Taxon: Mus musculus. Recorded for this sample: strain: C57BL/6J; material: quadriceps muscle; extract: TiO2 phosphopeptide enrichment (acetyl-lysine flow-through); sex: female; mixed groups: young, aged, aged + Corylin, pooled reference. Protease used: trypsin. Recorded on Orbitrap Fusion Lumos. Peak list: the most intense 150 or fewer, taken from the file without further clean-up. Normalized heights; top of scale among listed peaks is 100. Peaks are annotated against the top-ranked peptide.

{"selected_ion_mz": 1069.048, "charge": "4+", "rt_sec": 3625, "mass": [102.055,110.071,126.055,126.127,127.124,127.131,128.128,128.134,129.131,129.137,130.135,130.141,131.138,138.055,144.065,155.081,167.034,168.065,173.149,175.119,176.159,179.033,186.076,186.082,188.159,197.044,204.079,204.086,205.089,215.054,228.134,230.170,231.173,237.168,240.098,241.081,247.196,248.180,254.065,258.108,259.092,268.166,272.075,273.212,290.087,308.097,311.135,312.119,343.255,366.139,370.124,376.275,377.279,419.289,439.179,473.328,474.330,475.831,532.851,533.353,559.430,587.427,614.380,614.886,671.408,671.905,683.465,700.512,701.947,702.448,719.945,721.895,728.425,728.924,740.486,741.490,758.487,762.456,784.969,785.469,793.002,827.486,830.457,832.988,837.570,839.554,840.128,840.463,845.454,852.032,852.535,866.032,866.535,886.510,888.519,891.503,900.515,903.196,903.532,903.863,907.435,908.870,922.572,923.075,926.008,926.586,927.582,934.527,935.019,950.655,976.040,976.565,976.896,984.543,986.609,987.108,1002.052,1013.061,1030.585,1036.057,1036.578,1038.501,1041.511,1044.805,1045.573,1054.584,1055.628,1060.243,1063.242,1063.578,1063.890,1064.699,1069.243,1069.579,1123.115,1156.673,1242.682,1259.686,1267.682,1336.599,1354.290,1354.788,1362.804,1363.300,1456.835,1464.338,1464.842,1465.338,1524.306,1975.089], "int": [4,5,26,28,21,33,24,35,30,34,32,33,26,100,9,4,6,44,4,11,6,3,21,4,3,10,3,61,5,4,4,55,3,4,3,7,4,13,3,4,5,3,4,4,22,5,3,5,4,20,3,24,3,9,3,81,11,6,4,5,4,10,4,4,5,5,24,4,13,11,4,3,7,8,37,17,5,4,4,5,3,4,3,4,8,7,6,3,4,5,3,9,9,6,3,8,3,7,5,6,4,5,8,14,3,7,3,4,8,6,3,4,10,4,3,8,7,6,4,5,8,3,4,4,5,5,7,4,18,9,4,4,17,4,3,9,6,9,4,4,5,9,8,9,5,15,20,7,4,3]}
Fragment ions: [(376.275, "y1"), (473.328, "y2"), (237.168, "y2^2"), (683.465, "y4"), (740.486, "y5"), (839.554, "y6"), (926.586, "y7"), (1055.628, "y8"), (1156.673, "y9"), (587.427, "b1"), (700.512, "b2"), (837.570, "b3"), (419.289, "b3^2"), (950.655, "b4"), (475.831, "b4^2"), (1064.699, "b5"), (532.851, "b5^2"), (614.380, "b6^2"), (671.408, "b7^2"), (728.425, "b8^2"), (784.969, "b9^2"), (891.503, "b11-NH3^2"), (934.527, "b12-H2O^2"), (935.019, "b12-NH3^2"), (984.543, "b13-NH3^2"), (559.430, "a1"), (138.055, "HexNAc fragment"), (144.065, "HexNAc fragment"), (168.065, "HexNAc-2H2O"), (186.076, "HexNAc-H2O"), (204.086, "HexNAc"), (366.139, "HexHexNAc"), (908.870, "Y0^3"), (976.565, "Y1^3"), (1362.804, "Y0^2"), (1464.338, "Y1^2"), (155.081, "int. GP"), (228.134, "int. IN"), (268.166, "int. GPL"), (102.055, "immonium E"), (110.071, "immonium H"), (230.170, "cleaved tag"), (126.127, "reporter"), (127.124, "reporter"), (127.131, "reporter"), (128.128, "reporter"), (128.134, "reporter"), (129.131, "reporter"), (129.137, "reporter"), (130.135, "reporter"), (130.141, "reporter"), (131.138, "reporter"), (205.089, "HexNAc iso1"), (231.173, "cleaved tag iso1"), (377.279, "y1 iso1"), (474.330, "y2 iso1"), (533.353, "b5^2 iso1"), (614.886, "b6^2 iso1"), (671.905, "b7^2 iso1"), (728.924, "b8^2 iso1"), (741.490, "y5 iso1"), (785.469, "b9^2 iso1"), (927.582, "y7 iso1"), (976.896, "Y1^3 iso1"), (1363.300, "Y0^2 iso1"), (1464.842, "Y1^2 iso1"), (1465.338, "Y1^2 iso2")]
Call: (tmt)-K(tmt)LHINYNNLTESVGPLPK(tmt) carrying about 1549 Da of N-glycan of unsettled composition - 90%